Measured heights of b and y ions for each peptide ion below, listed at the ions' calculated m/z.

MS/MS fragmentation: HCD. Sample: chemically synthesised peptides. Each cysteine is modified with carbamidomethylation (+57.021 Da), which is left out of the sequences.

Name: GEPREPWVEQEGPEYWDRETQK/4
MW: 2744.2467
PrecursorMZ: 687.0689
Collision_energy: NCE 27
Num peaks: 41
147.113 6 y1
187.071 31 b2
275.171 3 y2
331.185 2 y5 2+
376.219 4 y3
388.698 1 y6 2+
426.704 19 b7 2+
440.225 3 b4
451.214 6 y10 3+
470.221 3 y11 3+
476.238 34 b8 2+
481.738 6 y7 2+
505.262 3 y4
540.759 16 b9 2+
555.922 6 y13 3+
563.270 8 y8 2+
569.268 9 b5
604.788 11 b10 2+
627.791 2 y9 2+
661.363 7 y5
666.321 27 b6
669.310 12 b11 2+
676.318 32 y10 2+
704.828 100 y11 2+
726.336 2 y17 3+
769.350 68 y12 2+
769.350 68 y18 3+
776.390 3 y6
821.384 3 y19 3+
824.368 12 b20 3+
833.379 54 y13 2+
852.400 48 b7
853.735 82 y20 3+
897.900 94 y14 2+
947.434 19 y15 2+
951.468 30 b8
962.469 5 y7
1080.511 11 b9
1125.532 4 y8
1208.569 2 b10
1408.649 2 y11

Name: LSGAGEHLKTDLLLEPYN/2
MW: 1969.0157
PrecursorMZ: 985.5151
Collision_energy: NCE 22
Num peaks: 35
133.061 1 y1
258.145 1 b3
296.124 5 y2
329.182 1 b4
393.177 100 y3
515.246 1 b6
522.219 15 y4
611.825 1 b12 2+
635.304 4 y5
652.305 2 b7
668.367 1 b13 2+
724.909 4 b14 2+
728.396 1 y12 2+
748.388 2 y6
765.389 3 b8
789.430 23 b15 2+
821.428 1 y14 2+
837.957 7 b16 2+
856.946 1 y15 2+
861.472 1 y7
885.457 2 y16 2+
893.484 2 b9
919.488 19 b17 2+
928.973 1 y17 2+
976.499 14 y8
994.532 1 b10
1077.546 1 y9
1109.559 2 b11
1205.641 1 y10
1222.643 3 b12
1318.725 1 y11
1335.727 5 b13
1448.811 10 b14
1455.784 1 y12
1577.853 36 b15

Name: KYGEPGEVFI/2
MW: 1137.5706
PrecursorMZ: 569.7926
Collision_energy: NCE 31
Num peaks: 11
132.102 34 y1
279.170 62 y2
292.166 2 b2
381.177 3 b7 2+
430.711 3 b8 2+
478.230 19 b4
632.304 5 b6
661.356 7 y6
761.346 64 b7
860.415 100 b8
1007.483 29 b9

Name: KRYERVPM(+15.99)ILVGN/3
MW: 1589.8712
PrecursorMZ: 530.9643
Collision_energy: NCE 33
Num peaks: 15
133.061 92 y1
190.082 60 y2
285.203 2 b2
289.151 7 y3
367.209 1 b5 2+
402.235 1 y4
416.743 1 b6 2+
465.269 1 b7 2+
538.787 25 b8 2+
577.309 2 b4
595.329 51 b9 2+
651.871 100 b10 2+
701.405 60 b11 2+
729.916 50 b12 2+
733.410 1 b5

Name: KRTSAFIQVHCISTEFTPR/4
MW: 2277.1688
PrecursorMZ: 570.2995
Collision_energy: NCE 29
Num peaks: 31
175.119 28 y1
260.648 7 y4 2+
272.172 40 y2
346.198 14 b6 2+
373.219 36 y3
375.693 6 y6 2+
390.224 4 b10 3+
402.740 15 b7 2+
443.568 35 b11 3+
466.769 4 b8 2+
481.263 6 b12 3+
510.273 15 b13 3+
516.303 5 b9 2+
520.288 100 y4
544.320 11 b5
584.833 18 b10 2+
624.296 13 y10 2+
649.330 46 y5
664.848 33 b11 2+
673.830 8 y11 2+
691.389 20 b6
717.365 5 y18 3+
721.390 35 b12 2+
737.859 13 y12 2+
750.378 38 y6
764.906 22 b13 2+
794.401 10 y13 2+
815.430 11 b14 2+
837.410 23 y7
879.951 24 b15 2+
1110.525 6 y9

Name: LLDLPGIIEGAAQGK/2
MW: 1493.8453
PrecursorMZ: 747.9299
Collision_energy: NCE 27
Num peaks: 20
147.113 2 y1
204.134 2 y2
227.175 15 b2
332.193 2 y3
342.202 95 b3
403.230 3 y4
455.286 15 b4
474.267 2 y5
520.790 31 y11 2+
531.289 7 y6
552.339 2 b5
577.332 6 y12 2+
609.361 2 b6
660.331 7 y7
722.445 3 b7
773.415 15 y8
943.521 7 y10
1040.573 100 y11
1153.658 3 y12
1268.684 12 y13

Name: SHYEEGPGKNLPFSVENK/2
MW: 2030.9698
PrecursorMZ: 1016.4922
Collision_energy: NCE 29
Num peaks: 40
147.113 4 y1
225.098 100 b2
261.156 46 y2
388.162 67 b3
390.198 33 y3
489.267 17 y4
517.204 45 b4
576.299 28 y5
606.786 5 b11 2+
646.247 63 b5
693.872 7 y13 2+
703.268 36 b6
723.367 6 y6
728.846 5 b13 2+
758.394 10 y14 2+
772.362 7 b14 2+
820.420 100 y7
821.897 13 b15 2+
822.915 9 y15 2+
857.342 7 b8
886.418 23 b16 2+
904.447 78 y16 2+
933.504 18 y8
943.439 20 b17 2+
972.976 11 y17 2+
985.437 19 b9
1047.547 24 y9
1099.480 12 b10
1175.642 5 y10
1212.564 67 b11
1232.663 5 y11
1329.716 33 y12
1386.738 45 y13
1456.686 13 b13
1515.780 17 y14
1543.718 4 b14
1642.786 10 b15
1644.823 12 y15
1771.829 7 b16
1807.886 8 y16

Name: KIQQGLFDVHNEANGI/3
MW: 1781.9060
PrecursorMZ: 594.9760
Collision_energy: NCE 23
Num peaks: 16
132.102 23 y1
189.123 36 y2
242.186 4 b2
278.166 6 b5 2+
303.166 4 y3
334.708 4 b6 2+
370.245 5 b3
555.325 19 b5
583.819 9 b10 2+
640.841 11 b11 2+
668.409 25 b6
705.362 50 b12 2+
740.881 78 b13 2+
797.902 77 b14 2+
826.413 100 b15 2+
930.504 12 b8

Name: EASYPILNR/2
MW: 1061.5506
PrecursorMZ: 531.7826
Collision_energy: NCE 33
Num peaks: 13
175.119 4 y1
201.087 7 b2
288.119 6 b3
289.162 3 y2
306.695 19 y5 2+
388.227 2 y6 2+
402.246 11 y3
451.182 1 b4
515.330 8 y4
612.383 100 y5
775.446 9 y6
862.478 20 y7
933.515 2 y8

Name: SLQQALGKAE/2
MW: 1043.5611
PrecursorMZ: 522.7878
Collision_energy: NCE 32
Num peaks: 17
148.060 28 y1
201.123 52 b2
219.098 24 y2
294.671 4 y6 2+
329.182 27 b3
347.193 22 y3
404.214 100 y4
422.730 10 y8 2+
457.241 9 b4
517.298 67 y5
528.278 23 b5
588.335 75 y6
641.362 7 b6
698.383 24 b7
716.394 44 y7
844.452 31 y8
897.515 9 b9